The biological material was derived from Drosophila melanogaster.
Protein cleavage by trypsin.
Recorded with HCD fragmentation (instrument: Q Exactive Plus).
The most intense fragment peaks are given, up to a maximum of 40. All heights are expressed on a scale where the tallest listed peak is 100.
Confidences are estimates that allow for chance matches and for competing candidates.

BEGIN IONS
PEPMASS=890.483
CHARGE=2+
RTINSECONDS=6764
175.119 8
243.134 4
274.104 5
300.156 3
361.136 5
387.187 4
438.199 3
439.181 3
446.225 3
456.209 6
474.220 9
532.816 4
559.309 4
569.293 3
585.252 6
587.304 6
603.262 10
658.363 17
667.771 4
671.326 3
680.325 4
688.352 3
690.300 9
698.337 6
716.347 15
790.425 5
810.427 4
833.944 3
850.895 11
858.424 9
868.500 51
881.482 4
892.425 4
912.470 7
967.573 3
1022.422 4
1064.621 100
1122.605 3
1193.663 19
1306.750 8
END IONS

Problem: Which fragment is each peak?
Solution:
175.119: y1
243.134: internal EL
274.104: internal SGE
300.156: internal GEL
361.136: internal SSGE
387.187: internal SGEL
446.225: a5
456.209: b5-H2O
474.220: b5
532.816: y10++
559.309: a6
569.293: b6-H2O
587.304: b6
658.363: y6
688.352: a7
698.337: b7-H2O
716.347: b7
790.425: y15++
833.944: y16++
868.500: y8
881.482: precursor-H2O++
912.470: b9
967.573: y9
1064.621: y10
1122.605: b11
1193.663: y11
1306.750: y12

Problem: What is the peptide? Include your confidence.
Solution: LSSGELEPVPLPNSGKR
ID confidence: secure
Alternative assignments: none in contention

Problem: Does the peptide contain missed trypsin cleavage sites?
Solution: Yes; the enzyme missed 1, after K16.

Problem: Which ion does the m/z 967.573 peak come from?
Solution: The annotation at m/z 967.573 is y9, which stands for the last 9 residues (VPLPNSGKR), charge 1+.